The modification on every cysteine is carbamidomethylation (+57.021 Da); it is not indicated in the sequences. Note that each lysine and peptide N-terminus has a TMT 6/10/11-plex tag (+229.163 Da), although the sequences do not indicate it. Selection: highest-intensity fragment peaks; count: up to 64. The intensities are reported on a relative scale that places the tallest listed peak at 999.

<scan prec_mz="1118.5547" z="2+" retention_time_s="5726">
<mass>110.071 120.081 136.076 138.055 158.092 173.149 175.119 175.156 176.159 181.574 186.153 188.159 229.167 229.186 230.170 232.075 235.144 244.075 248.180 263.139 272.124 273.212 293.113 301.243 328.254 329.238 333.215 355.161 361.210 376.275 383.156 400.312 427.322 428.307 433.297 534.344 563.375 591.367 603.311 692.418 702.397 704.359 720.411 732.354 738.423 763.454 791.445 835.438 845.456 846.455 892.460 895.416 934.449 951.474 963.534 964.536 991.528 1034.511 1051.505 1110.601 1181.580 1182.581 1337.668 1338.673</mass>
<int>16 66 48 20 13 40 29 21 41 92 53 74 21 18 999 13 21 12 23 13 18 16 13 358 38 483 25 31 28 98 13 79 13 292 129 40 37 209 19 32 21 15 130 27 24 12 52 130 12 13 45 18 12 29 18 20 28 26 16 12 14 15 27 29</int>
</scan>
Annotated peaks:
- 376.275: y1+
- 433.297: y2+
- 534.344: y3+
- 791.445: y6+
- 951.474: y7+
- 329.238: b1+
- 428.307: b2+
- 591.367: b3+
- 720.411: b4+
- 835.438: b5+
- 892.460: b6+
- 991.528: b7+
- 934.449: y7-NH3+
- 1034.511: y8-CH4SO+
- 1181.580: y9-CH4SO+
- 1337.668: y11-CH4SO+
- 702.397: b4-H2O+
- 301.243: a1+
- 400.312: a2+
- 563.375: a3+
- 692.418: a4+
- 963.534: a7+
- 232.075: internal CA
- 235.144: internal VY-CO
- 263.139: internal VY
- 272.124: internal N(deam)GV
- 293.113: internal YE
- 120.081: imm F
- 136.076: imm Y
- 230.170: cleaved tag
- 964.536: a7+ iso1
- 1182.581: y9-CH4SO+ iso1
- 1338.673: y11-CH4SO+ iso1
Possible sequences:
#1 VVYEN(deam)GVFM(ox)CAEGTGK (highly likely)
Modified residues: deamidation on N5 and oxidation on M9
Precursor mass error: -0.4 ppm
Bonds covered: 12 of 15
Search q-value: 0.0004
Measured neutral mass: 2235.095 Da
Order not fixed by the main ion series: F8-M9, A11-G13

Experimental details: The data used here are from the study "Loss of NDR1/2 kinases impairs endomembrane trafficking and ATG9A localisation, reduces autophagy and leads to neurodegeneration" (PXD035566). Source species: Mus musculus. Sample details: strain: C57BL/6J background; material: hippocampus; time: postnatal day 20; extract: total proteome (phospho-enrichment flow-through), high-pH reversed-phase fraction; tmt mix: 5 control and 5 Ndr1/2 double knockout hippocampi; fraction: high-pH fraction 4. The digestion used trypsin. The instrument was Orbitrap Eclipse, and the fragmentation method was HCD.